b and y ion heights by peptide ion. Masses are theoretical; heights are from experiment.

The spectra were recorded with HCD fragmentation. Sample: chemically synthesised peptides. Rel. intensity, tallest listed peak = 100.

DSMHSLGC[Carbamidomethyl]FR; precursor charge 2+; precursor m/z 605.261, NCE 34
175.119[66] (y1);
203.066[9] (b2);
322.187[7] (y2);
438.711[47] (y7 2+);
471.166[14] (b4);
482.218[4] (y3);
504.231[9] (y8 2+);
539.240[33] (y4);
547.747[9] (y9 2+);
558.198[8] (b5);
652.324[37] (y5);
739.356[100] (y6);
876.414[26] (y7);
1007.455[4] (y8)

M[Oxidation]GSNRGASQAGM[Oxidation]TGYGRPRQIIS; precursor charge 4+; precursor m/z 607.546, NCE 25
106.050[10] (y1);
205.064[12] (b2);
219.134[2] (y2);
292.096[3] (b3);
345.653[8] (b7 2+);
389.169[8] (b8 2+);
416.567[2] (y11 3+);
453.198[21] (b9 2+);
465.578[2] (y12 3+);
484.586[3] (y13 3+);
488.717[17] (b10 2+);
508.265[9] (y14 3+);
517.228[4] (b11 2+);
550.951[7] (y15 3+);
573.823[12] (y10 2+);
579.962[4] (y16 3+);
624.346[26] (y11 2+);
690.299[10] (b7);
697.864[31] (y12 2+);
712.696[13] (y20 3+);
726.375[100] (y13 2+);
741.706[17] (y21 3+);
760.714[39] (y22 3+);
761.893[63] (y14 2+);
777.331[7] (b8);
825.923[7] (y15 2+);
869.439[8] (y16 2+);
905.389[3] (b9)

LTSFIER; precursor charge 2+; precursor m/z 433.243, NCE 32
175.119[21] (y1);
215.139[16] (b2);
282.661[1] (y4 2+);
304.162[8] (y2);
326.177[1] (y5 2+);
417.246[19] (y3);
449.239[1] (b4);
564.314[19] (y4);
651.346[100] (y5);
752.394[44] (y6)

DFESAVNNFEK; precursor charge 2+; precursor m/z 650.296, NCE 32
147.113[13] (y1);
263.103[88] (b2);
276.155[11] (y2);
375.693[1] (y6 2+);
392.145[26] (b3);
411.211[1] (y7 2+);
423.224[18] (y3);
479.177[6] (b4);
519.249[2] (y9 2+);
537.267[22] (y4);
550.214[4] (b5);
649.283[1] (b6);
651.310[66] (y5);
750.378[59] (y6);
821.415[40] (y7);
877.369[1] (b8);
908.447[100] (y8);
1024.437[1] (b9);
1037.490[54] (y9)

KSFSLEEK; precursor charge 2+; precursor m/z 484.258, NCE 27
147.113[29] (y1);
216.134[11] (b2);
276.155[55] (y2);
346.684[1] (b6 2+);
363.203[3] (b3);
376.695[2] (y6 2+);
405.198[8] (y3);
411.206[1] (b7 2+);
420.211[1] (y7 2+);
450.235[2] (b4);
518.282[7] (y4);
563.319[4] (b5);
605.314[16] (y5);
692.361[17] (b6);
752.383[35] (y6);
821.404[16] (b7);
839.415[100] (y7)

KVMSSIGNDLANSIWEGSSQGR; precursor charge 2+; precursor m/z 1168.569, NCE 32
232.140[17] (y2);
359.211[18] (b3);
447.231[16] (y4);
534.263[14] (y5);
591.284[100] (y6);
646.359[12] (b6);
720.327[45] (y7);
906.406[96] (y8);
932.451[19] (b9);
1019.490[31] (y9);
1106.522[54] (y10);
1220.565[49] (y11);
1291.603[62] (y12);
1404.687[50] (y13);
1519.714[19] (y14);
1633.756[19] (y15);
1690.778[79] (y16);
1803.862[20] (y17);
1890.894[29] (y18);
1977.926[11] (y19)

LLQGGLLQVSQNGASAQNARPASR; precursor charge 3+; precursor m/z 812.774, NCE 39
175.119[100] (y1);
227.175[20] (b2);
333.188[15] (y3);
430.241[74] (y4);
469.277[11] (b5);
593.308[29] (y12 2+);
650.329[29] (y13 2+);
714.359[23] (y14 2+);
757.875[62] (y15 2+);
771.422[15] (y7);
807.409[53] (y16 2+);
871.438[44] (y17 2+);
899.481[15] (y8);
927.980[53] (y18 2+);
1013.033[23] (y20 2+);
1041.544[63] (y21 2+);
1105.573[28] (y22 2+)

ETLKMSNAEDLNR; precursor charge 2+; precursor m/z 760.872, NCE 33
175.119[12] (y1);
231.098[16] (b2);
289.162[5] (y2);
344.182[3] (b3);
402.246[27] (y3);
472.277[4] (b4);
517.273[11] (y4);
589.285[37] (y10 2+);
603.317[11] (b5);
645.827[12] (y11 2+);
646.315[18] (y5);
690.349[2] (b6);
696.351[8] (y12 2+);
717.353[14] (y6);
831.396[19] (y7);
918.428[75] (y8);
1049.468[100] (y9);
1119.499[3] (b10);
1177.563[23] (y10);
1290.647[4] (y11)

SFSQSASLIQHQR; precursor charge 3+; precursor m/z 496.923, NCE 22
175.119[1] (y1);
220.622[1] (y3 2+);
235.108[27] (b2);
284.651[1] (y4 2+);
303.178[1] (y2);
322.140[3] (b3);
341.193[1] (y5 2+);
397.735[1] (y6 2+);
440.236[2] (y3);
441.251[2] (y7 2+);
450.198[1] (b4);
476.770[6] (y8 2+);
520.286[19] (y9 2+);
537.230[1] (b5);
568.295[3] (y4);
584.315[10] (y10 2+);
627.831[100] (y11 2+);
657.826[1] (b12 2+);
681.379[1] (y5);
695.299[1] (b7);
701.365[1] (y12 2+);
794.463[1] (y6);
808.384[1] (b8);
881.495[1] (y7);
952.532[1] (y8);
1039.564[1] (y9)

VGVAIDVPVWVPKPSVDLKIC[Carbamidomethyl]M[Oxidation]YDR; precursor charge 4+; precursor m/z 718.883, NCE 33
157.097[37] (b2);
175.119[27] (y1);
256.166[59] (b3);
327.203[38] (b4);
440.287[7] (b5);
453.209[2] (y3);
501.231[8] (y7 2+);
555.314[8] (b6);
557.773[29] (y8 2+);
579.960[4] (y14 3+);
600.245[2] (y4);
654.382[4] (b7);
664.820[3] (y10 2+);
675.010[11] (y16 3+);
708.032[3] (y17 3+);
740.383[82] (y18 3+);
756.863[50] (y12 2+);
760.275[13] (y5);
773.406[11] (y19 3+);
811.748[4] (y20 3+);
820.910[8] (y13 2+);
849.443[3] (y21 3+);
869.437[100] (y14 2+);
918.971[19] (y15 2+);
1001.454[6] (y7);
1012.011[20] (y16 2+);
1061.545[10] (y17 2+);
1110.071[44] (y18 2+);
1114.538[6] (y8);
1217.119[5] (y20 2+);
1512.719[13] (y12);
1737.866[11] (y14)

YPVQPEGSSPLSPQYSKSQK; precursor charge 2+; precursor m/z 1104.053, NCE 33
147.113[3] (y1);
261.123[61] (b2);
360.192[42] (b3);
362.203[32] (y3);
488.250[100] (b4);
490.298[16] (y4);
577.330[34] (y5);
714.346[16] (b6);
740.394[19] (y6);
771.367[4] (b7);
858.399[8] (b8);
860.431[51] (y16 2+);
924.460[11] (y17 2+);
945.431[15] (b9);
965.505[95] (y8);
973.995[4] (y18 2+);
1022.521[23] (y19 2+);
1052.537[35] (y9);
1155.568[8] (b11);
1165.621[3] (y10);
1242.600[14] (b12);
1262.674[53] (y11);
1349.706[15] (y12);
1436.738[3] (y13);
1493.759[13] (y14);
1719.855[31] (y16)

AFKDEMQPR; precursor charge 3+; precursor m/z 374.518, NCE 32
136.589[6] (y2 2+);
175.119[65] (y1);
219.113[4] (b2);
272.172[100] (y2);
347.208[3] (b3);
400.230[25] (y3);
452.221[8] (y7 2+);
462.235[7] (b4);
525.755[2] (y8 2+);
531.271[15] (y4);
591.277[14] (b5);
660.313[16] (y5);
722.318[3] (b6);
775.340[49] (y6);
903.435[2] (y7)

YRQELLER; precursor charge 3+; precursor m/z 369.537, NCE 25
175.119[17] (y1);
209.126[6] (y3 2+);
224.619[2] (b3 2+);
265.668[1] (y4 2+);
289.140[14] (b4 2+);
304.162[43] (y2);
320.172[9] (b2);
345.682[3] (b5 2+);
417.246[100] (y3);
448.230[14] (b3);
472.270[11] (y7 2+);
530.330[18] (y4);
577.273[69] (b4);
659.372[2] (y5);
690.357[18] (b5);
787.431[1] (y6);
803.441[1] (b6)

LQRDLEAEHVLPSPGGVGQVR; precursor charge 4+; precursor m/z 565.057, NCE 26
175.119[13] (y1);
230.137[2] (y4 2+);
242.150[2] (b2);
274.187[4] (y2);
279.672[5] (y5 2+);
308.182[2] (y6 2+);
385.219[67] (y8 2+);
397.875[1] (b10 3+);
402.246[7] (y3);
435.570[5] (b11 3+);
459.267[100] (y4);
478.246[2] (b8 2+);
496.932[3] (b13 3+);
529.283[2] (b14 3+);
546.775[28] (b9 2+);
548.290[8] (b15 3+);
558.336[8] (y5);
583.338[10] (y12 2+);
596.309[41] (b10 2+);
615.357[19] (y6);
619.327[2] (b18 3+);
652.852[68] (b11 2+);
672.379[42] (y7);
701.378[3] (b12 2+);
715.378[5] (y20 3+);
744.894[49] (b13 2+);
769.432[9] (y8);
821.931[8] (b15 2+);
826.442[2] (b7);
850.442[34] (b16 2+);
899.976[4] (b17 2+);
955.484[4] (b8)